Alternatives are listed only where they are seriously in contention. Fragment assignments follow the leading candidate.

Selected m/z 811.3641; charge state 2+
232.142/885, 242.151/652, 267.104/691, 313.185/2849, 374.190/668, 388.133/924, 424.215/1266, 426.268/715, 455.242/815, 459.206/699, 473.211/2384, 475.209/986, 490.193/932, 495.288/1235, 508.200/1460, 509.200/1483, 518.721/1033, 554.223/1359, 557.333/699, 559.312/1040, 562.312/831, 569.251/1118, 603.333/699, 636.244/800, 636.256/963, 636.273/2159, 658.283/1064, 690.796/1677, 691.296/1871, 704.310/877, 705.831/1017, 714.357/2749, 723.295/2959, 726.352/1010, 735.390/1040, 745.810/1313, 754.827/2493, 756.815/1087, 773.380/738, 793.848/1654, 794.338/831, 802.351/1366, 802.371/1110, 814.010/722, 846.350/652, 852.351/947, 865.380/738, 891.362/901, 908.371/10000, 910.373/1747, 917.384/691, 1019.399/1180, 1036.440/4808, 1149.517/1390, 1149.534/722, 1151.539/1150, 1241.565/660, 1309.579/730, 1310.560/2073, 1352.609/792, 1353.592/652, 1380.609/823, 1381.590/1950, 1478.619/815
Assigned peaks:
242.151  b2
313.185  b3
473.211  b4
490.193  y4-H2O
508.200  y4
518.721  y10²⁺
636.273  y6
690.796  y13²⁺
691.296  y13²⁺ 13C
714.357  b6
723.295  y7
745.810  y14-H2O²⁺
754.827  y14²⁺
802.371  p-H2O²⁺
891.362  y9-NH3
908.371  y9
1019.399  y10-NH3
1036.440  y10
1149.517  y11
1380.609  y13
Putative IDs:
1. LQAC[Carbamidomethyl]LQGQSGADMDK (99%)
Modifications: carbamidomethylation on C4; Chemical formula: C64H108N20O25S2; Calculated mass: 1620.7236 Da; Precursor mass error: -6.1 ppm; Explained intensity: 51%; Observed mass: 1620.714 Da; Order not shown by the fragments: G7-Q8, G10-A11, D12-K15

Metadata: Source organism: Homo sapiens. Sample conditions: material: esophagogastric junction tissue. Protease for the digest: trypsin. Spectra from autoflex.